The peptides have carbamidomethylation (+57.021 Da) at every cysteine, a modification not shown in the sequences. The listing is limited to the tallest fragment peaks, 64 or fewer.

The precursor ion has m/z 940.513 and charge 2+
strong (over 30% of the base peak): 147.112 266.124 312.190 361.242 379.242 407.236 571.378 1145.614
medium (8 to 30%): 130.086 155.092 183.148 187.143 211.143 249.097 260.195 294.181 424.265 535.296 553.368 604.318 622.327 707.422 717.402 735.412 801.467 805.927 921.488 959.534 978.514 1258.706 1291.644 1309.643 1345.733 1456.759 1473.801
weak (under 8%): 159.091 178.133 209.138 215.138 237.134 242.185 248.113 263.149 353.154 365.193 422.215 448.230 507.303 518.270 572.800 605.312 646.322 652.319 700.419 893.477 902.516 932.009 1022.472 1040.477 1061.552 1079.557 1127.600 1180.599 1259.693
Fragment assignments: 147.11: y1 +K, 260.20: y2 +L, 361.24: y3 +T, 571.38: y5 +PL, 700.42: y6 +E, 801.47: y7 +T, 902.52: y8 +T, 959.53: y9 +G, 1145.61: y10 +W, 1258.71: y11 +L, 1345.73: y12 +S, 1473.80: y13 +Q, 805.93: y14(2+) +H, 407.24: b4, 535.30: b5 +Q, 622.33: b6 +S, 735.41: b7 +L, 921.49: b8 +W, 978.51: b9 +G, 1079.56: b10 +T, 1180.60: b11 +T, 1309.64: b12 +E, 130.09: y1-NH3, 553.37: y5-H2O, 1127.60: y10-H2O, 1456.76: y13-NH3, 518.27: b5-NH3, 604.32: b6-H2O, 717.40: b7-H2O, 1061.55: b10-H2O, 1291.64: b12-H2O, 646.32: b12-H2O(2+), 242.19: a3, 379.24: a4, 507.30: a5, 932.01: prec-NH3(2+), 183.15: internal-PL-CO, 187.14: internal-LT-CO, 209.14: internal-VH-CO, 211.14: internal-PL, 215.14: internal-LT, 237.13: internal-VH, 266.12: internal-HQ, 294.18: internal-PLT-H2O, 312.19: internal-PLT, 353.15: internal-HQS, 365.19: internal-VHQ, 422.22: internal-GVHQ, 159.09: immonium W
Possible peptides:
1. LGVHQSLWGTTEPLTLK [high]
Molecular formula: C86H138N22O25 | Share of listed intensity explained: 88% | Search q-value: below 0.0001 | Taxon: Nitrospira moscoviensis | Precursor neutral mass: 1879.011 Da

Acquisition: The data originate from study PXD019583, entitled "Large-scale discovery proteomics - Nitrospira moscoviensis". The analysed material came from Nitrospira moscoviensis. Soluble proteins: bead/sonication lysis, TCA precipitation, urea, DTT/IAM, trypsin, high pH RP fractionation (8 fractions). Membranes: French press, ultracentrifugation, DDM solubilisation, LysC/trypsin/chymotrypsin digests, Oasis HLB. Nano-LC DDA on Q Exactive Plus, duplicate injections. Experimental condition: run type: fraction series; strain: M-1; genome: NZ_CP011801.1; material: cells; medium: NOB mineral salts medium with nitrite; setting: membrane bioreactor, steady state; extract: soluble protein fraction, high pH reversed-phase fractionated; fraction: high pH fraction 6. Peptides were generated by digestion with trypsin.